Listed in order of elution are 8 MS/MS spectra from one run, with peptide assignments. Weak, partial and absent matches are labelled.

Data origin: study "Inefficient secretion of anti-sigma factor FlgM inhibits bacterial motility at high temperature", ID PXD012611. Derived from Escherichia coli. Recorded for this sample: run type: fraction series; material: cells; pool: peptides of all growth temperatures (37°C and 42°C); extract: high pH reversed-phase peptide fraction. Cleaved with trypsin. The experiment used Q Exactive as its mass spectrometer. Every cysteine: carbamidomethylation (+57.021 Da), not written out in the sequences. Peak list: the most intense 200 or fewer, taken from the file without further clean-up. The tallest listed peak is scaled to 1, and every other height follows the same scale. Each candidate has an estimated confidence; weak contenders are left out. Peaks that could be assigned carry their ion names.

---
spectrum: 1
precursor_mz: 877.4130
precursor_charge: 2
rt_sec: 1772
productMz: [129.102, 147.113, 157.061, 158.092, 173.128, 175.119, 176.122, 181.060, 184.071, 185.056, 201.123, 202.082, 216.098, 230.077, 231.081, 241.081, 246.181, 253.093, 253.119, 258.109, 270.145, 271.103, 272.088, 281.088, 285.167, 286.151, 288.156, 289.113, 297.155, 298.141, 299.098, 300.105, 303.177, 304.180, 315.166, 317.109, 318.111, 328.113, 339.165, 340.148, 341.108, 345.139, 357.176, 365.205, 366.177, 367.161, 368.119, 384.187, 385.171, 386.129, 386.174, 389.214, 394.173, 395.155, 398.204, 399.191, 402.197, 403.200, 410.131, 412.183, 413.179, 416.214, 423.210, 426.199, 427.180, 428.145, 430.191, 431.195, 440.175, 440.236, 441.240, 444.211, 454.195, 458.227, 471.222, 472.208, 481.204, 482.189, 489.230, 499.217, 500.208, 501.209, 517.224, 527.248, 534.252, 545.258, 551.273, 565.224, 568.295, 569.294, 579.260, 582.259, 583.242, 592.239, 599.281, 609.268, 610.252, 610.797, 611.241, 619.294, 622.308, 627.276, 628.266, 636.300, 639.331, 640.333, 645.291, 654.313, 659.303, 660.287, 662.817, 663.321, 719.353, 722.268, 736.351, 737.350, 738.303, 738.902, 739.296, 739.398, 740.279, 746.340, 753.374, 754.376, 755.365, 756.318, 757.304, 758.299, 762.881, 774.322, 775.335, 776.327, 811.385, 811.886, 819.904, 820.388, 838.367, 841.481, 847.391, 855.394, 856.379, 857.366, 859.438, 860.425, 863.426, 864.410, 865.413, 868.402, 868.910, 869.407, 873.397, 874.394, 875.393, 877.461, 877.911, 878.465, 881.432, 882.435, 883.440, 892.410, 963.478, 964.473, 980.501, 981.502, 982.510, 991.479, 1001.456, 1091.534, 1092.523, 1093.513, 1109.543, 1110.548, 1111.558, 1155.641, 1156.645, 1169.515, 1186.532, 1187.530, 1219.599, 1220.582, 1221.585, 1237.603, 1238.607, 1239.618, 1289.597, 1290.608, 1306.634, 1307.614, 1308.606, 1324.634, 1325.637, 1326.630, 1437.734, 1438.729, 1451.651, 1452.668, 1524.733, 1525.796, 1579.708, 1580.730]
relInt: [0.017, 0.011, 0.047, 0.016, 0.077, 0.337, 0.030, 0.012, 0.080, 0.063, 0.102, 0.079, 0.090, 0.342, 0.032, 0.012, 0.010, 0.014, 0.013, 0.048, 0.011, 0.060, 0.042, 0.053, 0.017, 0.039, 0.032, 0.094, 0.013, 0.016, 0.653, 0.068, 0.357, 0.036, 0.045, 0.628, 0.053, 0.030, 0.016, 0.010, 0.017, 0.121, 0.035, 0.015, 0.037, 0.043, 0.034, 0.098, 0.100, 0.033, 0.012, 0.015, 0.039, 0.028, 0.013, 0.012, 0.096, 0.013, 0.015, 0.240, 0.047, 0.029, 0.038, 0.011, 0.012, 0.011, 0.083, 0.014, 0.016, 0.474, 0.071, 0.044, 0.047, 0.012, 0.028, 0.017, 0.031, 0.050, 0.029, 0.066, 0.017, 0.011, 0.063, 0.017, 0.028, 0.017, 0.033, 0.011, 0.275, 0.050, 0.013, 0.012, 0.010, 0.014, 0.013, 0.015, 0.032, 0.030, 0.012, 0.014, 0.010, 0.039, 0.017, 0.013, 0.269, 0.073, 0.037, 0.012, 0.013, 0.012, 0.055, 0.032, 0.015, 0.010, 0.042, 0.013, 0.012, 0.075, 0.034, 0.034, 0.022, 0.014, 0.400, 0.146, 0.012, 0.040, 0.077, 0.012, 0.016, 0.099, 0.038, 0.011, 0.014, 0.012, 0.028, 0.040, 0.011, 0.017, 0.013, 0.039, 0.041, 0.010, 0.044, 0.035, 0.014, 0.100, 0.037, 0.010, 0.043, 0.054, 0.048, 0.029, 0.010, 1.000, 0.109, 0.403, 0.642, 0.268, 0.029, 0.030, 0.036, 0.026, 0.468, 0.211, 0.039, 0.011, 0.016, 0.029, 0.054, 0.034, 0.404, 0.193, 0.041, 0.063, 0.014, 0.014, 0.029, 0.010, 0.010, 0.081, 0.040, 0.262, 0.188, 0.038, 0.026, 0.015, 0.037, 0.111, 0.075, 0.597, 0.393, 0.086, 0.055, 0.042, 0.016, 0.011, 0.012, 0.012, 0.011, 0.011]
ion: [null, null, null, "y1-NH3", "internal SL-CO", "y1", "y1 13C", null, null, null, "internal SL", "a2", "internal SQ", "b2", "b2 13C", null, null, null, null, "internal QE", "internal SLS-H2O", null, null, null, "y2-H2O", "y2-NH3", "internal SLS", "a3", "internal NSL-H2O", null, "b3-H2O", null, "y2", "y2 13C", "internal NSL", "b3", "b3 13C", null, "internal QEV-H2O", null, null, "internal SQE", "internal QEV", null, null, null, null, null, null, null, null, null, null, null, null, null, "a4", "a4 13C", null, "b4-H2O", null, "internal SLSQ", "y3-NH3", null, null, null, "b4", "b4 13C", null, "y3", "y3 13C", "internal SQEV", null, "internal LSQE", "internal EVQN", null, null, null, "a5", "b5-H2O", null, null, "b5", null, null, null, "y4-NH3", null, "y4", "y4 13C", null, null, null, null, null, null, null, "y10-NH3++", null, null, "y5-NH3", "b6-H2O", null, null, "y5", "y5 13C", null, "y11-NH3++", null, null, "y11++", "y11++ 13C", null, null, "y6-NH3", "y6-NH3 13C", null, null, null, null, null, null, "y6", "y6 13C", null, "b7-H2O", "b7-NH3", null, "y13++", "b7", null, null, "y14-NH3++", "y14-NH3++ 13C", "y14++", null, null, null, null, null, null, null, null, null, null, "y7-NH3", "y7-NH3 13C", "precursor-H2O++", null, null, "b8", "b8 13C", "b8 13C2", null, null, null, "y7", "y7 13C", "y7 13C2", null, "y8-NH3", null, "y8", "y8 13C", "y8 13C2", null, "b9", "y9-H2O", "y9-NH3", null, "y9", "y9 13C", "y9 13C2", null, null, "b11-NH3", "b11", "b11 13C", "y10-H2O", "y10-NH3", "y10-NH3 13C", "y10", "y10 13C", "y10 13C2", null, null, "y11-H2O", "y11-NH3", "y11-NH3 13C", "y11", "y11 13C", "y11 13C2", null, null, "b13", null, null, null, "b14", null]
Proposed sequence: N[Deamidated]NSLSQEVQNAQHQR, probability 0.85; else NN[Deamidated]SLSQEVQNAQHQR, probability 0.10
Share of listed intensity explained: 73%
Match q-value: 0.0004
Order not fixed by the main ion series: none

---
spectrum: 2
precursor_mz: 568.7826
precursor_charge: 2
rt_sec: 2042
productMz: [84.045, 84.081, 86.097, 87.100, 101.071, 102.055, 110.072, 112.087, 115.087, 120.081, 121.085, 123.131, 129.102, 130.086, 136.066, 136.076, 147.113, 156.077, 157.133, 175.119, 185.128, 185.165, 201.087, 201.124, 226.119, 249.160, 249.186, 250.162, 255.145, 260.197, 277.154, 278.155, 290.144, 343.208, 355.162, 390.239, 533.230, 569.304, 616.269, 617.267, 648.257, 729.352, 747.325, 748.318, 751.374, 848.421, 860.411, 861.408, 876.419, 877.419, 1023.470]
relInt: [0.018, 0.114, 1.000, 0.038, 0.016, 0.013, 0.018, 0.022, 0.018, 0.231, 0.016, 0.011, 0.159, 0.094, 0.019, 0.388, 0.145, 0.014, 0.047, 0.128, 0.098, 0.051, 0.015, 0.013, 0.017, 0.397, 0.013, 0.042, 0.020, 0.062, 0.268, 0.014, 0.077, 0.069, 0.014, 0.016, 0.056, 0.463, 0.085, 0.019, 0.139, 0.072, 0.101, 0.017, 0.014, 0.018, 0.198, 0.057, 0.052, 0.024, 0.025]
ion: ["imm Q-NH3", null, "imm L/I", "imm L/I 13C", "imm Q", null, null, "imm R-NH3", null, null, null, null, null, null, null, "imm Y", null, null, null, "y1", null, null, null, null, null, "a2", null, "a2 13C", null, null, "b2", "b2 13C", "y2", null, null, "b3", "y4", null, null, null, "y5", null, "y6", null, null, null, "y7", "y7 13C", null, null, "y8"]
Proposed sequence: IYLVDQN[Deamidated]DR, probability 0.85; else IYLVDQ[Deamidated]NDR, probability 0.10
Share of listed intensity explained: 60%
Order not fixed by the main ion series: Q6-N7

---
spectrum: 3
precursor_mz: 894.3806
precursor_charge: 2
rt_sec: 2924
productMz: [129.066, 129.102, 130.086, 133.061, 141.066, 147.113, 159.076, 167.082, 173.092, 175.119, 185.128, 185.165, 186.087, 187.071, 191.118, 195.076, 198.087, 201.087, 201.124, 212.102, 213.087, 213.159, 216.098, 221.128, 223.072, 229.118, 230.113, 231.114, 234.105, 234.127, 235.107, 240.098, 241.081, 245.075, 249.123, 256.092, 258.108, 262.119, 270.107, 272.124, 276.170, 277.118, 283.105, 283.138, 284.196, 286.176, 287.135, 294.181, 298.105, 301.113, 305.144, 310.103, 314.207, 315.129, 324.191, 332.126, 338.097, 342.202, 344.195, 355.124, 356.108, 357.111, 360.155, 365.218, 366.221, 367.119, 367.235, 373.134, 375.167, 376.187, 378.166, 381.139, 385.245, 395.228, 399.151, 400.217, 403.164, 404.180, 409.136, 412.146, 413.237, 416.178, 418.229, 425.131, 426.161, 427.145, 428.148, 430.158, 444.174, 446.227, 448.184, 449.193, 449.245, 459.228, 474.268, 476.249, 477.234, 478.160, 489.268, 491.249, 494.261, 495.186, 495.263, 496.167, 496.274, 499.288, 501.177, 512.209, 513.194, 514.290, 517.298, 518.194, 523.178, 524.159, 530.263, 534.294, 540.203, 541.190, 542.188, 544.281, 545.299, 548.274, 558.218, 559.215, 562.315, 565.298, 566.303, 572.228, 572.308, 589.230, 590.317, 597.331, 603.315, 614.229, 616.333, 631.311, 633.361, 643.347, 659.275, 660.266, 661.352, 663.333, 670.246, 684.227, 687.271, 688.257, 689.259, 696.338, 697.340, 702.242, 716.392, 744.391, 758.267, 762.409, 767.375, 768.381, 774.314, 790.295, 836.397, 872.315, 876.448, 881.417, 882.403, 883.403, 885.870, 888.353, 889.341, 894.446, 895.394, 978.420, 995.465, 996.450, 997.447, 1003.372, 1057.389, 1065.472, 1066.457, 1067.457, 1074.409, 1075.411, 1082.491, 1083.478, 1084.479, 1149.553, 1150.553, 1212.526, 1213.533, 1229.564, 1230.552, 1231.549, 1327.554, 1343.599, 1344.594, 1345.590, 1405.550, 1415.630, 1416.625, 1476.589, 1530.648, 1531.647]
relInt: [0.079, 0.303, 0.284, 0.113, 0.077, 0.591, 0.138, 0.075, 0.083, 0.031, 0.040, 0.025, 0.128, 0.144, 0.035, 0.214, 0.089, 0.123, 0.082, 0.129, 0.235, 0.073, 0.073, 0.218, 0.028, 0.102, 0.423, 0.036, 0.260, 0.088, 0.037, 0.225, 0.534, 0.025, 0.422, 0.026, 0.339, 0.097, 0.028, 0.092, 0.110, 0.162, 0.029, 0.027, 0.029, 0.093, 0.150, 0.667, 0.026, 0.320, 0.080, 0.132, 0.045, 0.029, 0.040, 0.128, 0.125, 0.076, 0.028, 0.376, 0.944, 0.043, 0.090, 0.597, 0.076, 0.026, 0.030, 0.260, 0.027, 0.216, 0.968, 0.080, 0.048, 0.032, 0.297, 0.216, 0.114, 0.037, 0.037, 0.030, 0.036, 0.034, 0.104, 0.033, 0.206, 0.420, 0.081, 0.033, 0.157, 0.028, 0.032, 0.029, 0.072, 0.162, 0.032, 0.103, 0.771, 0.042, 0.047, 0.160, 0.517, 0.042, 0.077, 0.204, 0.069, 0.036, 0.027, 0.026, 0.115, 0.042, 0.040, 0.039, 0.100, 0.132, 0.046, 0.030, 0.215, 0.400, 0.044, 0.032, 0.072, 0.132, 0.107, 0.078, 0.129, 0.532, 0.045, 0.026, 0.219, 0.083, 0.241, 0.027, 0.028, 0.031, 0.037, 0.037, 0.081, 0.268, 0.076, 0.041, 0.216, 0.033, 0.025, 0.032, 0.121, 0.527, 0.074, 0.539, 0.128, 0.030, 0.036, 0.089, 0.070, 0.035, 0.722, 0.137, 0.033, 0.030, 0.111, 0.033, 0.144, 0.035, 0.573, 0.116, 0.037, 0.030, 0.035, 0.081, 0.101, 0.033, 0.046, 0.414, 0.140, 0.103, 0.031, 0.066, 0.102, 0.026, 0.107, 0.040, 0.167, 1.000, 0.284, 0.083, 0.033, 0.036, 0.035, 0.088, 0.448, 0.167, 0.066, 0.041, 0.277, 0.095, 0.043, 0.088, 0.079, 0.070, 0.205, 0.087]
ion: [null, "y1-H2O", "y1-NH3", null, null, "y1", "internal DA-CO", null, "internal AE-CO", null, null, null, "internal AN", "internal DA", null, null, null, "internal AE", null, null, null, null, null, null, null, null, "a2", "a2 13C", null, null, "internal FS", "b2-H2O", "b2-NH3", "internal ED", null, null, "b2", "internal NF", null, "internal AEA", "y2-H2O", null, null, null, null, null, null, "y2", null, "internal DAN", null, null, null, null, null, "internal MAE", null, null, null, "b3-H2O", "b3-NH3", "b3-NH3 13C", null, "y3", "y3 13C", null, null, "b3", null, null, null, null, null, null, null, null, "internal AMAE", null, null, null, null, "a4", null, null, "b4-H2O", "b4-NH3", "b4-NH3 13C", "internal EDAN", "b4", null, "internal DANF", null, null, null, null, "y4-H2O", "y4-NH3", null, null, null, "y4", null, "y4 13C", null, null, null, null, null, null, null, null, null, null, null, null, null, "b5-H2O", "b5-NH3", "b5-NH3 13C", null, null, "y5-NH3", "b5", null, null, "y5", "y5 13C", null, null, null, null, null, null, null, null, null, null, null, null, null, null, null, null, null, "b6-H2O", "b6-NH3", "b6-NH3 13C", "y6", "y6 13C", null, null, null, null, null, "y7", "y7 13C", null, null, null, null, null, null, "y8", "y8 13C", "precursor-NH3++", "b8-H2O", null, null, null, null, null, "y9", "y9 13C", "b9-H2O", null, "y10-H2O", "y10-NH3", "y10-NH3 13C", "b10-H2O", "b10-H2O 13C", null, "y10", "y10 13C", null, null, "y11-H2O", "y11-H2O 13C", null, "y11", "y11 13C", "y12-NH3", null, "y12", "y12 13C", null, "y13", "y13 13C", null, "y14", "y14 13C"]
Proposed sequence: QEDANFSNN[Deamidated]AMAEAFK, probability 0.98
Share of listed intensity explained: 63%
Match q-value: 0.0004
Order not fixed by the main ion series: Q1-E2

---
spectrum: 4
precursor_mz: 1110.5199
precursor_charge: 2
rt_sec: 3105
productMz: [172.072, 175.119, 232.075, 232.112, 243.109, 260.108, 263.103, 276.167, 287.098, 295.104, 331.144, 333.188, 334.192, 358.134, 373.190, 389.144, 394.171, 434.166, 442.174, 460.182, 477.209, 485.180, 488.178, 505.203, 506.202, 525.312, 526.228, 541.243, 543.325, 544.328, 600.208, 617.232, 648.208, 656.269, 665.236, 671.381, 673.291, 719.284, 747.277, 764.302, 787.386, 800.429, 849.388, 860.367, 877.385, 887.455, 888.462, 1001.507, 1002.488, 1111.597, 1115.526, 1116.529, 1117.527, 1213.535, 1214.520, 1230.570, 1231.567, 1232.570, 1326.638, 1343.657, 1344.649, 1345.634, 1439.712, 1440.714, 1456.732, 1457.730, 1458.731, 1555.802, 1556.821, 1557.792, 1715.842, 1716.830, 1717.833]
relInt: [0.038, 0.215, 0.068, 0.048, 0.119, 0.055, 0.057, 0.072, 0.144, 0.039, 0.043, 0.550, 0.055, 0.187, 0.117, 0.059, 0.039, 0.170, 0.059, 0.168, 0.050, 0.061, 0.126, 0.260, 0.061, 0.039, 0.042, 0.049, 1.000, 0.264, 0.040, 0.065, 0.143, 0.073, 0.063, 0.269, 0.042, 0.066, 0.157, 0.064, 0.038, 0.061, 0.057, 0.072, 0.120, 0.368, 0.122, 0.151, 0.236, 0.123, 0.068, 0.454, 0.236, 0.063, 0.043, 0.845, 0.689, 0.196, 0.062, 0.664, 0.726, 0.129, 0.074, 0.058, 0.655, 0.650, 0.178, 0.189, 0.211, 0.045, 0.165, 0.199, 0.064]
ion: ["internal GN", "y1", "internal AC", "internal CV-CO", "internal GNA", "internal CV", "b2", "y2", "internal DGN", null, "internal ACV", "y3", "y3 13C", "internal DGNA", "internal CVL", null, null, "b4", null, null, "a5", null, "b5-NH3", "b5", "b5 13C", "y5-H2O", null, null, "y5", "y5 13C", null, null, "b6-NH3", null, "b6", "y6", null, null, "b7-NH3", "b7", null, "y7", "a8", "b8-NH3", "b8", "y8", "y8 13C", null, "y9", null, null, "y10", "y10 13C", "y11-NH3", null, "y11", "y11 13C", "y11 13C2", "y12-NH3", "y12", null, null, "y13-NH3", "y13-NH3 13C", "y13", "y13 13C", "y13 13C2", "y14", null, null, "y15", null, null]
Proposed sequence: FDGNACVLLNNN[Deamidated]SEQPIGTR, probability 0.85; else FDGNACVLLNN[Deamidated]NSEQPIGTR, probability 0.15
Share of listed intensity explained: 80%
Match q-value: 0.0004
Order not fixed by the main ion series: F1-D2, G3-N4, P16-I17

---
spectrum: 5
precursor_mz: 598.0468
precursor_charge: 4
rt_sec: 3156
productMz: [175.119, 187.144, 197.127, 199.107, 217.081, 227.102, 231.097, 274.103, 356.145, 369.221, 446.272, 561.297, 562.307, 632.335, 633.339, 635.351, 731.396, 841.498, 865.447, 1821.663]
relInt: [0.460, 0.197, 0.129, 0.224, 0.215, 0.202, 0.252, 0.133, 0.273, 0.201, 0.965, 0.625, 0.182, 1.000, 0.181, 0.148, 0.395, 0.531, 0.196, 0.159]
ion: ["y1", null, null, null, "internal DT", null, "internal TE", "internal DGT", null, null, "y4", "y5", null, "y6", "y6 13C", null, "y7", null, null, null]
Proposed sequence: KFAHSN[Deamidated]GQLN[Deamidated]DTLTEVADGTLR, probability 0.50; else KFAHSN[Deamidated]GQ[Deamidated]LNDTLTEVADGTLR, probability 0.05

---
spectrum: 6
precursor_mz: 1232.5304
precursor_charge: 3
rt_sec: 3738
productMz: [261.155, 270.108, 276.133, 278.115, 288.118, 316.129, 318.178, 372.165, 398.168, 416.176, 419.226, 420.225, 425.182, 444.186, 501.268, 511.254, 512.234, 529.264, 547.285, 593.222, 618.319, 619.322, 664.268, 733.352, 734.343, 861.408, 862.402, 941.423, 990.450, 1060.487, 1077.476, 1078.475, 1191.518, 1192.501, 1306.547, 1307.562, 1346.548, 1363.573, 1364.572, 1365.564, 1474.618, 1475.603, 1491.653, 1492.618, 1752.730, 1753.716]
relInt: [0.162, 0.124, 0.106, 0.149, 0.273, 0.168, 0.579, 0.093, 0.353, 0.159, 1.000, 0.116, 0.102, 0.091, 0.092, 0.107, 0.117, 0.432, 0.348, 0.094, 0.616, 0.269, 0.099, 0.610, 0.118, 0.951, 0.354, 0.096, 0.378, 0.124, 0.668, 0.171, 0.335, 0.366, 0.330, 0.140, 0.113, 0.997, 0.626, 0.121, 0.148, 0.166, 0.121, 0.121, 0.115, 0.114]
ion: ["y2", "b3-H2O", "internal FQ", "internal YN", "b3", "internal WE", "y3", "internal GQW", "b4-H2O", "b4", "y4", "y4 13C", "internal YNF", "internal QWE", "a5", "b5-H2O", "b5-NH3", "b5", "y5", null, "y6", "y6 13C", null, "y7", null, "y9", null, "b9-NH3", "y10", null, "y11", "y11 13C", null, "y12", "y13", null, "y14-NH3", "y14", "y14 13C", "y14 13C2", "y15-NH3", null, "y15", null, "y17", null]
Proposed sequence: GETQINSDLTGYGQWEYNFQGNN[Deamidated]SEGADAQTGNK selected as M+1, probability 0.65; else GETQIN[Deamidated]SDLTGYGQWEYNFQGNN[Deamidated]SEGADAQTGNK, probability 0.10; else GETQIN[Deamidated]SDLTGYGQWEYNFQGN[Deamidated]NSEGADAQTGNK, probability 0.10

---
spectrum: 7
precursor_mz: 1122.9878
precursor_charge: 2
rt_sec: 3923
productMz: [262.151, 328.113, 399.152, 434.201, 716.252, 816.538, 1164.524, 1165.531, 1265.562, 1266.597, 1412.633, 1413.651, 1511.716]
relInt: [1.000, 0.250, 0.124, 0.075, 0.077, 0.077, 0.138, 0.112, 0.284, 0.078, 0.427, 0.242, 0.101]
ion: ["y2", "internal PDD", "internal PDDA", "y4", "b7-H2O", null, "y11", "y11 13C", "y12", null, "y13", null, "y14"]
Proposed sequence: GDYPDDAVFTGSVDIMQGN[Deamidated]SR, probability 0.90
Share of listed intensity explained: 87%
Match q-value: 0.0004
Order not fixed by the main ion series: G1-A7, G11-Q17, G18-N19, S20-R21

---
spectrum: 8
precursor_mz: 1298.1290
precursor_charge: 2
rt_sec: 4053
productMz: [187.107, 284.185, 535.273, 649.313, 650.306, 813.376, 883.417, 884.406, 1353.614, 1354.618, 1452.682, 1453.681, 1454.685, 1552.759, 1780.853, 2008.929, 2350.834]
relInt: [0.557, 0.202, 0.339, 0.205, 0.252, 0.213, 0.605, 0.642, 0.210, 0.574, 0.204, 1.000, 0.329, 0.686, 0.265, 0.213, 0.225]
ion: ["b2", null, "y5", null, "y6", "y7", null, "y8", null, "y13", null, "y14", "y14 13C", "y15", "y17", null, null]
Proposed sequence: SVANSQDIDLVVDANAVAYN[Deamidated]SSDVK, probability 0.85
Share of listed intensity explained: 72%
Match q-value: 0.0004
Order not fixed by the main ion series: S1-V2, A3-I8, D9-L10, D13-V17, S21-K25